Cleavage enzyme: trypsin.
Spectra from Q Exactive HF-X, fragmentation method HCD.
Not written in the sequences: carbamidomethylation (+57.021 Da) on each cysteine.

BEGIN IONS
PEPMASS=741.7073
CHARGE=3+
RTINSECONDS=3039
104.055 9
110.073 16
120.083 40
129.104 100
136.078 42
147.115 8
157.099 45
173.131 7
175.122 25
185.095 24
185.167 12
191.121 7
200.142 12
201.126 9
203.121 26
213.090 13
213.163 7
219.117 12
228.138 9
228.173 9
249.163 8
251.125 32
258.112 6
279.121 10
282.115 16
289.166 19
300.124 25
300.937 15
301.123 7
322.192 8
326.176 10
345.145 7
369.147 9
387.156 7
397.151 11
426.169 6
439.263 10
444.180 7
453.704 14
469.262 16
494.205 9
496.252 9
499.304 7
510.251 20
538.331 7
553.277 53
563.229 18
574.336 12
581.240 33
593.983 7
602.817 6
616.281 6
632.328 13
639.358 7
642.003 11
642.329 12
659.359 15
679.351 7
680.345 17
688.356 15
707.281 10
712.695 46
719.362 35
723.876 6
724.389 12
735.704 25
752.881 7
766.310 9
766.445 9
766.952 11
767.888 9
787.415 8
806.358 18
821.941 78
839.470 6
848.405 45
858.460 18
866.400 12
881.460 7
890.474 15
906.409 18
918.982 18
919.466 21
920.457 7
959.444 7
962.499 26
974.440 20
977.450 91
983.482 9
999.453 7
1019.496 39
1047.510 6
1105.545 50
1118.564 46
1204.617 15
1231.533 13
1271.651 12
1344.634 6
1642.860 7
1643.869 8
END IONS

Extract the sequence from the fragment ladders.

The precursor's neutral mass is 2222.100 Da, given m/z 741.7073 and charge 3+.

y ladder from the C-terminus, baseline water + proton = 19.018:
y1 175.122: +156.104 = R
y2 322.192: +147.070 = F
y3 469.262: +147.070 = F
y4 632.328: +163.066 = Y
y5 719.362: +87.034 = S
y6 848.405: +129.043 = E
y7 977.450: +129.045 = E
y8 1105.545: +128.095 = K
y9 1204.617: +99.072 = V
y? 1642.860: +438.243 = a gap (residues unknown)
Interval from the last y ion to the full peptide (MH+): 580.25 = a gap (residues unknown)

Start at 1.007 (a proton) and follow the b series from the N-terminus:
b2 185.095: +184.088 = a gap that may be P + S (this step gives no order)
b3 300.124: +115.029 = D
b4 387.156: +87.032 = S
b5 444.180: +57.024 = G
b6 581.240: +137.060 = H
b? 906.409: +325.169 = a gap (residues unknown)
b? 1019.496: +113.087 = L/I
b? 1118.564: +99.068 = V

Partial sequence: [gap 184.088]DSGH[gap 325.169]LVKEESYFFR. Mass does not tell L from I, so L stands for either.

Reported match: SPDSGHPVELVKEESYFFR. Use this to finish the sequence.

SP weighs 184.085, for the gap of 184.088.
PVE weighs 325.164, for the gap of 325.169.
The peptide's calculated mass is 2222.064 Da.

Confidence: 0.99
Ion assignments: 977.450: y7, 821.941: y13++, 553.277: y8++, 1105.545: y8, 1118.564: b11, 712.695: y18+++, 848.405: y6, 157.099: a2, 136.078: Y immonium, 120.083: F immonium, 1019.496: b10, 719.362: y5, 581.240: b6, 962.499: y16++, 175.122: y1, 735.704: p-H2O+++, 300.124: b3, 185.095: b2, 510.251: b10++, 563.229: b6-H2O, 918.982: y15++, 906.409: b9, 680.345: y17+++, 282.115: b6-H2O++, 469.262: y3, 110.073: H immonium, 1204.617: y9, 688.356: b13++, 659.359: y10++, 890.474: y14++, 453.704: b9++, 632.328: y4, 213.090: int PD, 185.167: int LV-CO, 642.003: y16+++, 397.151: int DSGH, 439.263: int PVEL, 326.176: int PVE, 494.205: int PDSGH, 228.173: int VK, 369.147: b4-H2O, 322.192: y2, 1643.869: y13 isotope, 881.460: y14-H2O++, 387.156: b4, 679.351: b13-H2O++, 959.444: y7-H2O, 538.331: int PVELV, 1642.860: y13, 752.881: b14++, 213.163: int LV, 444.180: b5, 602.817: y9++, 723.876: y11++, 426.169: b5-H2O